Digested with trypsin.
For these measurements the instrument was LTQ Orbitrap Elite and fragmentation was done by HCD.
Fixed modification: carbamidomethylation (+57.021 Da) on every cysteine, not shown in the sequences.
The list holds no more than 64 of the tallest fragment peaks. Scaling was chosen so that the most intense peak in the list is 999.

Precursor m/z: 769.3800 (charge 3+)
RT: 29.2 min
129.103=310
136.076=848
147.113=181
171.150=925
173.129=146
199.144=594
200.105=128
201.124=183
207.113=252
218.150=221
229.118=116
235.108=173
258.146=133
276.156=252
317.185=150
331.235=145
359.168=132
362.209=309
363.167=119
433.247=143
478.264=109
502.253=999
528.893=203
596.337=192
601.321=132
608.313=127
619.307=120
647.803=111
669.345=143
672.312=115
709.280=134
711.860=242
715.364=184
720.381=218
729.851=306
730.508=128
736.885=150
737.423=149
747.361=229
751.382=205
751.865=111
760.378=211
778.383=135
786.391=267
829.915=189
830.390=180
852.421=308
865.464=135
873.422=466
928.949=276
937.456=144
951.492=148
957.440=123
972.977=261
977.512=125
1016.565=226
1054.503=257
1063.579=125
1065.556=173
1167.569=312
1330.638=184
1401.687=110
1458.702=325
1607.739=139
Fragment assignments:
ion	m/z
y1-H2O	129.103
imm. Y	136.076
y1	147.113
a2	171.150
internal SL-CO	173.129
b2	199.144
internal AQ	200.105
internal SL	201.124
internal YA-CO	207.113
internal EV	229.118
internal YA	235.108
y2-H2O	258.146
y2	276.156
b3	362.209
internal YAQ	363.167
b4	433.247
y4	502.253
y5	601.321
y6	715.364
y13 2+	729.851
y14 2+	786.391
y15 2+	829.915
y7	852.421
y16 2+	873.422
y17-NH3 2+	928.949
y17 2+	937.456
y8	951.492
y18 2+	972.977
y19 2+	1054.503
y10	1167.569
y11	1330.638
y13	1458.702
Best candidate: VVYAQSSLGAYSEVHNVPEEK - high, 99%
Formula: C102H156N26O35 | Intensity explained: 66% | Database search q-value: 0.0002 | Order not fixed by the main ion series: G9-A10, S12-E13, P18-E19